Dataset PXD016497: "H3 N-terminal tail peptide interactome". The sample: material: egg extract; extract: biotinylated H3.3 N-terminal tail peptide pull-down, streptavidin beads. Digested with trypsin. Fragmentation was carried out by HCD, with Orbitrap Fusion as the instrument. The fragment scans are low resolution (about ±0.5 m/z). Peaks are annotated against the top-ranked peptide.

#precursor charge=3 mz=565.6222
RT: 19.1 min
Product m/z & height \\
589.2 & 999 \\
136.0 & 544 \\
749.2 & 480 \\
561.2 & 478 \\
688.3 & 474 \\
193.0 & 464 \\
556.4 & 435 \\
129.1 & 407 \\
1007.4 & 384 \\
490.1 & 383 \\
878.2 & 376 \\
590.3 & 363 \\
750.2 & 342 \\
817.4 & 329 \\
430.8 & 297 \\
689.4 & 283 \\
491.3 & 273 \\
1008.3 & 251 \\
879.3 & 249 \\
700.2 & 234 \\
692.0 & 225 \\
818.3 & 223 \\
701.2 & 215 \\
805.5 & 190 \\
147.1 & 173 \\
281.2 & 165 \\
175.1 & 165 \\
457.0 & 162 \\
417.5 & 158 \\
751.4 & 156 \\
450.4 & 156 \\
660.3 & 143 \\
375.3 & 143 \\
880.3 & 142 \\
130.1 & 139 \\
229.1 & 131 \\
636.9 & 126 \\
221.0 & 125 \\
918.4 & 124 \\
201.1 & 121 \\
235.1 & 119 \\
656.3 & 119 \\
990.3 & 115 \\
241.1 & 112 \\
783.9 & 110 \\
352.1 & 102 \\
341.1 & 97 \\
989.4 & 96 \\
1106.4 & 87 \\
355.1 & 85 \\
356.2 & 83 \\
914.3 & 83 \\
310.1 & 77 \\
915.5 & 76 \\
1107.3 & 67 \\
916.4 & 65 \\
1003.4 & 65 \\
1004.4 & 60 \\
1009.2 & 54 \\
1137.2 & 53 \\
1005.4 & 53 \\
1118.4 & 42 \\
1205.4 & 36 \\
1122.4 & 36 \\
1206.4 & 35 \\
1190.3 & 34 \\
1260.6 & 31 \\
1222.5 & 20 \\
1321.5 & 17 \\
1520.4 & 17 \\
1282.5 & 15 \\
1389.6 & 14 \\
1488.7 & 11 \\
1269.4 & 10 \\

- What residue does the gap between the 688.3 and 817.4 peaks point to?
  It works out to 129.1, which fits glutamate (E) (residue mass 129.0).

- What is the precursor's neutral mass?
  The m/z less the proton mass (1.00728), all multiplied by 3, is 1693.845 Da.

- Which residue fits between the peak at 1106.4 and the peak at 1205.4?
  A gap of 99.0 fits valine (V), residue mass 99.1.

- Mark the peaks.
  129.1  y1-H2O
136.0  imm(Y)
147.1  y1
281.2  y4²⁺
310.1  b3-NH3
375.3  y6²⁺
430.8  y7-H2O²⁺
457.0  y11³⁺
490.1  b4 or y12³⁺
561.2  y4
589.2  b5
590.3  b5 iso1
660.3  a6
688.3  b6
749.2  y6
817.4  b7
818.3  b7 iso1
878.2  y7
879.3  y7 iso1
990.3  y8-NH3
1003.4  b9
1007.4  y8
1008.3  y8 iso1
1106.4  y9
1107.3  y9 iso1
1205.4  y10

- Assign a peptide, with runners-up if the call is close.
  ARVYVVEEGMEREK
P(correct): 0.99